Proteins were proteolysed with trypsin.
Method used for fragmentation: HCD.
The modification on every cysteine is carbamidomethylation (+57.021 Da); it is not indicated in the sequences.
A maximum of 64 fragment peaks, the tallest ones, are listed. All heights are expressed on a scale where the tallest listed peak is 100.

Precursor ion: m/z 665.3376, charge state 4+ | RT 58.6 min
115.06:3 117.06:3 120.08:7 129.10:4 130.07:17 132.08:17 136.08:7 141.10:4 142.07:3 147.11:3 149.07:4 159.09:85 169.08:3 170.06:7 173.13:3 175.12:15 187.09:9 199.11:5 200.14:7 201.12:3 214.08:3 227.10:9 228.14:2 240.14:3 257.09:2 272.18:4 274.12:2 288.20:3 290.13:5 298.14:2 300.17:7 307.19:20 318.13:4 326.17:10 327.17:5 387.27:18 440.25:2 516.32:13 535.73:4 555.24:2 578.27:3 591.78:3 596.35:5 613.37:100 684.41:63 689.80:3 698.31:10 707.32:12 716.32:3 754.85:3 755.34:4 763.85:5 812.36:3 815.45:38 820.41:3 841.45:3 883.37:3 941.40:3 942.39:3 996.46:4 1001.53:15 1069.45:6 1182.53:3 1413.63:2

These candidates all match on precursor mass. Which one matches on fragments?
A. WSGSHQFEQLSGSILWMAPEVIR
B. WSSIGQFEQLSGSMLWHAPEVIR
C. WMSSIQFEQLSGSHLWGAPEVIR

WSGSHQFEQLSGSILWMAPEVIR, candidate A. Matched b and y ions by option: 12 for A, 8 for B and 8 for C.

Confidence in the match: high
Assignments: {"imm. F": 120.08, "imm. W": 159.09, "LS-CO internal": 173.13, "y1+": 175.12, "PE-CO internal": 199.11, "LS internal": 201.12, "PE internal": 227.10, "LW-CO internal": 272.18, "b2+": 274.12, "y2+": 288.20, "WM-CO internal": 290.13, "APE internal": 298.14, "LW internal": 300.17, "y5++": 307.19, "WM internal": 318.13, "PEV internal": 326.17, "y3+": 387.27, "y4+": 516.32, "b9-NH3++": 535.73, "b5+": 555.24, "b10-H2O++": 591.78, "y5-NH3+": 596.35, "y5+": 613.37, "y6+": 684.41, "b13-H2O++": 707.32, "b13++": 716.32, "b14-H2O++": 763.85, "y7+": 815.45, "b15-H2O++": 820.41, "b8-H2O+": 941.40, "b8-NH3+": 942.39, "y8+": 1001.53, "b9-H2O+": 1069.45, "b10-H2O+": 1182.53, "b13-H2O+": 1413.63}